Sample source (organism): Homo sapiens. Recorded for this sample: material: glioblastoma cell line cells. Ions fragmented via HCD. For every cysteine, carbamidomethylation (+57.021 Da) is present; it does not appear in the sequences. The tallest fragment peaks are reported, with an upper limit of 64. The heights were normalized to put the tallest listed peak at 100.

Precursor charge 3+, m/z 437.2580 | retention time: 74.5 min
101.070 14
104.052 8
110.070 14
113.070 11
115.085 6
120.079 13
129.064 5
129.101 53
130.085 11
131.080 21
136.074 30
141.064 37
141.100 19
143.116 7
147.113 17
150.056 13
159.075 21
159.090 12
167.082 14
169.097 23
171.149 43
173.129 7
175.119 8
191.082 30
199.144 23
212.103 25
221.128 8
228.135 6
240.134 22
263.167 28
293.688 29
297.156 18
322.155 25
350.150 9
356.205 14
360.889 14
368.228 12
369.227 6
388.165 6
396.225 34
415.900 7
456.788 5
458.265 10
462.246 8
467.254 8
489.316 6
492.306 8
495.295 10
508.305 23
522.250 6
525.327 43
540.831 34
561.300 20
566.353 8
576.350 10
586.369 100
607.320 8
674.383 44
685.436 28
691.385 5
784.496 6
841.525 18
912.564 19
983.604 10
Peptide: GTAPAAGVVPSRVK [99%]
Mods: none
Formula: C57H100N18O17
Calculated mass: 1308.7514 Da
Mass error: +0.6 ppm
Explained intensity: 44%
Cleavages seen: 9 of 13
From protein: Microtubule-associated protein 4 (MAP4, P27816)
Residues: 877-890
Species: Homo sapiens
Precursor neutral mass: 1308.752 Da
Order not fixed by the main ion series: G1-T2, G7-V8, S11-V13
Annotated peaks:
mz,ion
147.113,y1+
489.316,y4+
586.369,y5+
293.688,y5++
685.436,y6+
841.525,y8+
912.564,y9+
456.788,y9++
983.604,y10+
492.306,y10++
540.831,y11++
360.889,y11+++
576.350,y12++
159.075,b2+
130.085,y1-NH3+
141.064,b2-H2O+
212.103,b3-H2O+
607.320,b8-H2O+
131.080,a2+
228.135,int(AGV)
240.134,int(APA)
297.156,int(PAAG)
396.225,int(PAAGV)
495.295,int(PAAGVV)